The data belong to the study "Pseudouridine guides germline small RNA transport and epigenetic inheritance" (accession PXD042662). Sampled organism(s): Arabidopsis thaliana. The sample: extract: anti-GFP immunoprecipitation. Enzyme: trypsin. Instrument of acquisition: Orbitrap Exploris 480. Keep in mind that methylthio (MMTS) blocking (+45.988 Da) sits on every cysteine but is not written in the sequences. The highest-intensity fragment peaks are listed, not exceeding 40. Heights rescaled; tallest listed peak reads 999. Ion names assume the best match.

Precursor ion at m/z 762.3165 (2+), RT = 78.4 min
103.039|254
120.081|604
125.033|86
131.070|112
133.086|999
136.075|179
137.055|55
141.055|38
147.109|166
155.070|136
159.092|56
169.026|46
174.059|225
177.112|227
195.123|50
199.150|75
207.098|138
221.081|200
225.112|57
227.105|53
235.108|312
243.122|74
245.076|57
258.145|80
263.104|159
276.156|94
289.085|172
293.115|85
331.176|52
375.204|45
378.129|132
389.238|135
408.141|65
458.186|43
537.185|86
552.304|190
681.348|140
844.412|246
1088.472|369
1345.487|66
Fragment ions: 276.156 y2 | 389.238 y3 | 552.304 y4 | 681.348 y5 | 844.412 y6 | 1088.472 y8 | 174.059 b1 | 289.085 b2 | 258.145 y2-H2O | 378.129 int DFD | 408.141 int DEY | 537.185 int DEYE | 120.081 imm. F | 136.075 imm. Y
Proposed peptide: [Acetyl]-MDFDEYEYLEK
Estimated confidence: 99%
Other candidates: none in contention
Molecular formula: C69H94N12O25S
Calculated mass: 1522.6174 Da
Precursor mass error: +0.7 ppm
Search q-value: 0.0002
Residues the ladder does not order: D4-E5, E10-K11